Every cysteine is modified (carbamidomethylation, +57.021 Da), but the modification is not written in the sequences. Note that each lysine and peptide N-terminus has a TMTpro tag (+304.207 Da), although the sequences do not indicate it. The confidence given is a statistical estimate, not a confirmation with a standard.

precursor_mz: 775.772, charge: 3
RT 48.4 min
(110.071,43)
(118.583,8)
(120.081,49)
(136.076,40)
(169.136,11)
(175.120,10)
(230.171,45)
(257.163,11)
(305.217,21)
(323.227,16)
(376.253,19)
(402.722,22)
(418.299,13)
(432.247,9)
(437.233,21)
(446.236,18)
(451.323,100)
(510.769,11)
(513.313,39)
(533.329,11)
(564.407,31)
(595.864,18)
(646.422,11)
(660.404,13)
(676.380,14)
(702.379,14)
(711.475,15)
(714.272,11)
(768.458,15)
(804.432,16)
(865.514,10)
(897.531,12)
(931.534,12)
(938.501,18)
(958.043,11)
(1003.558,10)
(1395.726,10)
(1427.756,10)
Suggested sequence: AHYQSFPPPVADFIK [99%]
Backbone bonds with an ion: 10 of 14 | Source protein: Transportin-2 (Tnpo2, Q99LG2) | Position in protein: 76-90 | Precursor neutral mass: 2324.294 Da
Peak labels: {"y(1)": 451.323, "immonium F": 120.081, "immonium H": 110.071, "immonium Y": 136.076, "b(2)": 513.313, "y(2)": 564.407, "b(4)++": 402.722, "b(5)-H2O++": 437.233, "cleaved tag": 305.217, "b(1)": 376.253, "y(8)++": 595.864, "b(5)++": 446.236, "b(4)": 804.432, "y(3)": 711.475, "b(3)": 676.380, "y(5)": 897.531, "b(6)-H2O++": 510.769, "b(2)++": 257.163}

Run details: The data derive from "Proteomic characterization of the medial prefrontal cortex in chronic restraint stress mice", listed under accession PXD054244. Sample: Mus musculus. The sample: material: medial prefrontal cortex. Peptides were produced with trypsin as the protease. Measured on Orbitrap Fusion Lumos.